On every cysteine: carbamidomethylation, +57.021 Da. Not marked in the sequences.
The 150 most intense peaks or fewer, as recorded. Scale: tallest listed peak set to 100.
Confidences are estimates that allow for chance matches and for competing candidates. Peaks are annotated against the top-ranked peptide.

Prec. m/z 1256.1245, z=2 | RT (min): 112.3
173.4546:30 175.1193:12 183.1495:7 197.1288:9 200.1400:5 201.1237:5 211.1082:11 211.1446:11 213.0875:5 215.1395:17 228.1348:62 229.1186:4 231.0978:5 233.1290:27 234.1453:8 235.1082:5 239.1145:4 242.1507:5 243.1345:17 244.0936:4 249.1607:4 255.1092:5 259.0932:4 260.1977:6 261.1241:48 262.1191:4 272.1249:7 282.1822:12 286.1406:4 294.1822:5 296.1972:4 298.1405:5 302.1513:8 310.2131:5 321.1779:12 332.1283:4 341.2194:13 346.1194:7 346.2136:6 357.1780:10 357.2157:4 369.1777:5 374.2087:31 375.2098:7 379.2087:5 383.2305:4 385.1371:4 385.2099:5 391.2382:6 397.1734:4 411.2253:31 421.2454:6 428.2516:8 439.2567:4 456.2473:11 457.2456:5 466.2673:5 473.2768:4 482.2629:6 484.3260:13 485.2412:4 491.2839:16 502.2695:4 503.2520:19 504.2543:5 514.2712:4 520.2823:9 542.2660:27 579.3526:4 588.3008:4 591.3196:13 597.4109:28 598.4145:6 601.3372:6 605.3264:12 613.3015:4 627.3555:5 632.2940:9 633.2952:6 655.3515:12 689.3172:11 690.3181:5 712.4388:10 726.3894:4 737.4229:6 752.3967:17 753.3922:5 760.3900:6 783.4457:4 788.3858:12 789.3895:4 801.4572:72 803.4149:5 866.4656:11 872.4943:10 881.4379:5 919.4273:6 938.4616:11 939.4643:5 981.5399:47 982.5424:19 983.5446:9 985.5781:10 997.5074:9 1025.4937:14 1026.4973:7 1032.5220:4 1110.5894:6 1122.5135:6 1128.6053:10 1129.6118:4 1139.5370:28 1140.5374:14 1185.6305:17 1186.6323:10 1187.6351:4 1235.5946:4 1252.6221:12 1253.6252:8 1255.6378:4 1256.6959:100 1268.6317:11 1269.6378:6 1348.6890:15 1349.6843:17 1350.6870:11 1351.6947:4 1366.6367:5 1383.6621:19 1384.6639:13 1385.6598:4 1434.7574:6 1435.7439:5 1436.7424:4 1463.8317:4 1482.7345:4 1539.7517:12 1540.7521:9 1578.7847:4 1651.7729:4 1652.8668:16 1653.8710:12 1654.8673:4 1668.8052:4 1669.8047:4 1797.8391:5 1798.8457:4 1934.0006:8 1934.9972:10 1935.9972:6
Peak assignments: 234.1453 = y2 +SK | 321.1779 = y3 +S | 491.2839 = y5 +GL | 605.3264 = y6 +N | 752.3967 = y7 +F | 881.4379 = y8 +E | 938.4616 = y9 +G | 1025.4937 = y10 +S | 1139.5370 = y11 +N | 1252.6221 = y12 +I | 1383.6621 = y13 +M | 1482.7345 = y14 +V | 1539.7517 = y15 +G | 1668.8052 = y16 +E | 1797.8391 = y17 +E | 228.1348 = b2 +VQ | 341.2194 = b3 +L | 601.3372 = b5 +PY | 1128.6053 = b10 | 473.2768 = y5-H2O | 588.3008 = y6-NH3 | 1122.5135 = y11-NH3 | 1235.5946 = y12-NH3 | 1366.6367 = y13-NH3 | 1651.7729 = y16-NH3 | 211.1082 = b2-NH3 | 421.2454 = b4-NH3 | 1110.5894 = b10-H2O | 200.1400 = a2 | 286.1406 = internal EGV | 374.2087 = internal LPY | 502.2695 = internal QLPY | 503.2520 = internal PYIE | 632.2940 = internal PYIEE | 689.3172 = internal PYIEEG | 375.2098 = internal LPY isotope | 504.2543 = internal PYIE isotope | 633.2952 = internal PYIEE isotope | 690.3181 = internal PYIEEG isotope | 939.4643 = y9 isotope | 1026.4973 = y10 isotope | 1129.6118 = b10 isotope | 1140.5374 = y11 isotope | 1253.6252 = y12 isotope | 1384.6639 = y13 isotope | 1385.6598 = y13 2nd isotope | 1540.7521 = y15 isotope | 1669.8047 = y16 isotope | 1798.8457 = y17 isotope
Putative peptide: VQLPYIEEGVMINSGEFNGLSSK, probability 0.99
Modifications: none | Formula: C111H175N27O37S | Calculated mass: 2510.2363 Da | Bond coverage: 18 of 22 | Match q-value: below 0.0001 | From protein: Leucine--tRNA ligase (leuS, Q8RIQ3) | Protein positions: 371-393 | Protein's organism: Fusobacterium nucleatum | Observed mass: 2510.234 Da

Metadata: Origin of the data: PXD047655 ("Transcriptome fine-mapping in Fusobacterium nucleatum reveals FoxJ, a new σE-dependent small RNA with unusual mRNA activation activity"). Organism(s): Fusobacterium nucleatum subsp. nucleatum ATCC 23726. The sample: strain: ATCC 23726; material: cells; genome: NZ_CP028109.1. Digestion protease: trypsin. Fragmentation by HCD; spectra measured on Orbitrap Fusion.